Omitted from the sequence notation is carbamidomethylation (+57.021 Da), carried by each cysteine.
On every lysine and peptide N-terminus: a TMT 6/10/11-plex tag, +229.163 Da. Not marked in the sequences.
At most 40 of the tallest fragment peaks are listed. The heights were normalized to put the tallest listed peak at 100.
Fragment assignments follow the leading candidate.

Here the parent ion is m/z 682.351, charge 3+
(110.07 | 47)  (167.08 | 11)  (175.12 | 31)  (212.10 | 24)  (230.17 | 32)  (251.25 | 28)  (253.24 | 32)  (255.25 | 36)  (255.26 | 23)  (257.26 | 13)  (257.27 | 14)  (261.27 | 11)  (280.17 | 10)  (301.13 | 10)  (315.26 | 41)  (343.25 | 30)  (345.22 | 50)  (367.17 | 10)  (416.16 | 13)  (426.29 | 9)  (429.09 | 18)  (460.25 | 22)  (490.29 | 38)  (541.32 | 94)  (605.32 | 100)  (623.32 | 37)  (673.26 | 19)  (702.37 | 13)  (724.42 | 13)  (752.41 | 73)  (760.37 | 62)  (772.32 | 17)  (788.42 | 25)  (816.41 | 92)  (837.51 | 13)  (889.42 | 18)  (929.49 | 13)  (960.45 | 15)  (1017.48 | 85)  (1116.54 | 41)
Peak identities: 110.07: immonium H | 175.12: y1+ | 212.10: int. PN | 230.17: whole tag | 301.13: int. HY | 315.26: a1+ | 343.25: b1+ | 345.22: y3+ | 416.16: int. HYD | 426.29: b2-CH4SO+ | 460.25: y4+ | 490.29: b2+ | 541.32: b3-CH4SO+ | 605.32: b3+ | 623.32: y5+ | 702.37: b4+ | 752.41: b5-CH4SO+ | 760.37: y6+ | 788.42: a5+ | 816.41: b5+ | 889.42: y7+ | 929.49: b6+ | 960.45: y8+ | 1017.48: y9+ | 1116.54: y10+
Peptide candidates: {"IM(+15.99)DPNIVGAEHYDVAR": "99%"}
Calculated mass: 2044.0251 Da
Share of listed intensity explained: 79%
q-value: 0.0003
From protein: ATP synthase subunit beta (A0A3Q2CPA7)
Organism: Cyprinodon variegatus
Observed mass: 2044.031 Da

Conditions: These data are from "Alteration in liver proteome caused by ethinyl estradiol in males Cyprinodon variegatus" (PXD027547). Origin (species): Cyprinodon variegatus. Conditions of this sample: run type: fraction series; material: liver; sex: male; TMT mix: 5 ethinyl estradiol 100 ng/L pools and 5 solvent control (DMSO) pools; time: 7 days exposure. Enzymatic digestion was performed using trypsin. Acquisition instrument: LTQ Orbitrap Elite.